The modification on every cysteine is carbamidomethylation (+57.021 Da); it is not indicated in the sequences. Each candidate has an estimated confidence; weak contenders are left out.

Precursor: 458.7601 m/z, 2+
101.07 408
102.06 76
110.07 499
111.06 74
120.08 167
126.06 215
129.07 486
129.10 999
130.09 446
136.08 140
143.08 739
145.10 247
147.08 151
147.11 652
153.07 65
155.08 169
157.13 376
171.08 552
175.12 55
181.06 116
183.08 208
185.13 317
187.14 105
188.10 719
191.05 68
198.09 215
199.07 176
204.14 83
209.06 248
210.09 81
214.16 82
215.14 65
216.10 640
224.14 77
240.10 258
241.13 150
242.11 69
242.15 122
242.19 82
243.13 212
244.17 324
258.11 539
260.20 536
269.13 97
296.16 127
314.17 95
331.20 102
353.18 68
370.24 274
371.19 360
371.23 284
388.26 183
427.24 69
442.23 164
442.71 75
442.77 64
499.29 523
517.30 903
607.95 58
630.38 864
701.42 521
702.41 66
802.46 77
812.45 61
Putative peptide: NTAIEQLK, probability 98%
PTMs: none | Formula: C39H69N11O14 | Theoretical neutral mass: 915.5025 Da | Precursor mass error: +3.4 ppm | Bonds covered: 6 of 7 | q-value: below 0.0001
Marked peaks:
| m/z | ion |
|---|---|
| 129.10 | y1-H2O |
| 517.30 | y4 |
| 630.38 | y5 |
| 188.10 | a2 |
| 147.11 | y1 |
| 216.10 | b2 |
| 258.11 | internal-EQ |
| 260.20 | y2 |
| 499.29 | y4-H2O |
| 701.42 | y6 |
| 130.09 | y1-NH3 |
| 101.07 | imm(Q) |
| 157.13 | internal-AI-CO |
| 185.13 | internal-AI |
| 371.23 | y3-NH3 |
| 370.24 | y3-H2O |
| 240.10 | internal-EQ-H2O |
| 198.09 | b2-H2O |
| 243.13 | internal-IE |
| 388.26 | y3 |
| 199.07 | b2-NH3 |
| 442.23 | internal-AIEQ |
| 296.16 | internal-AIE-H2O |
| 242.15 | internal-QL |
| 269.13 | b3-H2O |
| 314.17 | internal-AIE |
| 214.16 | internal-QL-CO |
| 242.19 | y2-H2O |
| 102.06 | imm(E) |
| 215.14 | internal-IE-CO |

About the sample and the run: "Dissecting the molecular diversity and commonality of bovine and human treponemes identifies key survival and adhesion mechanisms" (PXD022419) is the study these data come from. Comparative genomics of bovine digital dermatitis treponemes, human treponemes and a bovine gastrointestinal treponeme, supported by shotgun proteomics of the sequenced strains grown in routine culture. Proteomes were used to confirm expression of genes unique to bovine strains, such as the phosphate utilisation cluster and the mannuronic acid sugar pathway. Experimental condition: material: cell pellet. Cleaved with trypsin. The spectra were recorded on Q Exactive.